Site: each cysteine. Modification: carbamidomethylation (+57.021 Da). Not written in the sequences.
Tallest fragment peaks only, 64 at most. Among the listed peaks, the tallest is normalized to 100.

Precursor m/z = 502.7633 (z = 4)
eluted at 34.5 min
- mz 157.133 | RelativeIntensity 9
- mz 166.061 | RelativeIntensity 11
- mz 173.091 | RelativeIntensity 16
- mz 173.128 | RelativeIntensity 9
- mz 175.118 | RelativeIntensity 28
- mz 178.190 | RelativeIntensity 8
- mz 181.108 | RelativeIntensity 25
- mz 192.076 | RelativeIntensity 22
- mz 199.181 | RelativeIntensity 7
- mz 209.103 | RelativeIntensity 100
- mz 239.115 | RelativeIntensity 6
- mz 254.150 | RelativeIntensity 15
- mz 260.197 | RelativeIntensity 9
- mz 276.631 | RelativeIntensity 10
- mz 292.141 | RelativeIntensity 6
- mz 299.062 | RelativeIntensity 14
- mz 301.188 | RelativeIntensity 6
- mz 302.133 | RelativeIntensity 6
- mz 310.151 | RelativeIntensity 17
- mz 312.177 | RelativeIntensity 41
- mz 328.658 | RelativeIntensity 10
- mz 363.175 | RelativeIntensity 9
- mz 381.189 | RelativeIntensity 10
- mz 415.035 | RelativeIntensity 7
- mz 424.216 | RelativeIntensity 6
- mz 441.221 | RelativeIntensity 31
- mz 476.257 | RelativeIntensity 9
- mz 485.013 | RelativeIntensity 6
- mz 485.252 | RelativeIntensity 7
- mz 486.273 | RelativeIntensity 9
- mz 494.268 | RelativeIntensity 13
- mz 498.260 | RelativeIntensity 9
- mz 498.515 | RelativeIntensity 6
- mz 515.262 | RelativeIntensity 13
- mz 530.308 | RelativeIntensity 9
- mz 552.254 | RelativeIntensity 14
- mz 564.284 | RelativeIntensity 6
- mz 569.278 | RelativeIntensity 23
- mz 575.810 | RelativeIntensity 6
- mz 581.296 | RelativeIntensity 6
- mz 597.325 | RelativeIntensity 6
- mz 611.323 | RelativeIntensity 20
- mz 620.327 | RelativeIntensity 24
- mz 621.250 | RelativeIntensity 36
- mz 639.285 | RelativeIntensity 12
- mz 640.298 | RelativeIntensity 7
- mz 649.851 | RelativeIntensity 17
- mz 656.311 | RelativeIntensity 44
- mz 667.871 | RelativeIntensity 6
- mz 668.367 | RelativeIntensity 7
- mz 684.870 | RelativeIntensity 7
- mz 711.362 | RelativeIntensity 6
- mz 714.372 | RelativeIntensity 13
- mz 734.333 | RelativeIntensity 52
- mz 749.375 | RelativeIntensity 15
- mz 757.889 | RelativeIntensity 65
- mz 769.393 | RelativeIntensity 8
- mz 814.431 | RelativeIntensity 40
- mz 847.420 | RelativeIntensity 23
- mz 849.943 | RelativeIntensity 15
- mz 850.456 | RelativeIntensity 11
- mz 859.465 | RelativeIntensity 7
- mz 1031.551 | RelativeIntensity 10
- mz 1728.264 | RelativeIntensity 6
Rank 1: AHTALSEYRPILSQEHR
Certainty: near certain
PTMs: none
Monoisotopic mass: 2007.0286 Da
Share of listed intensity explained: 66%
Backbone bonds with an ion: 13 of 16
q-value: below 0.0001
Taxon: Homo sapiens
Neutral mass: 2007.024 Da
Order not shown by the fragments: A1-H2, Y8-R9, P10-I11
Labelled peaks:
  209.10 b(2)
  757.89 y(12)^2+
  656.31 y(5)
  312.18 y(2)
  814.43 y(13)^2+
  441.22 y(3)
  175.12 y(1)
  181.11 a(2)
  620.33 b(11)^2+
  569.28 y(4)
  611.32 b(11)-H2O^2+
  310.15 b(3)
  649.85 y(10)^2+
  173.09 internal TA
  849.94 y(14)^2+
  749.38 y(12)-NH3^2+
  552.25 y(4)-NH3
  515.26 b(9)^2+
  494.27 b(5)
  714.37 y(11)^2+
  639.29 y(5)-NH3
  381.19 b(4)
  328.66 y(5)^2+
  276.63 y(4)-NH3^2+
  476.26 b(5)-H2O
  530.31 internal YRPI
  498.26 precursor-H2O^4+
  363.18 b(4)-H2O
  769.39 y(6)
  239.12 internal HT
  498.52 precursor-H2O^4+ M+1
  292.14 b(3)-H2O

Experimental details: The sample under study is from Homo sapiens. The sample: material: retinal pigment epithelium, organelle-enriched fraction; clinical group: early AMD (Minnesota Grading System stage 2). Digestion protease: trypsin. The spectra were recorded on Orbitrap Fusion Lumos.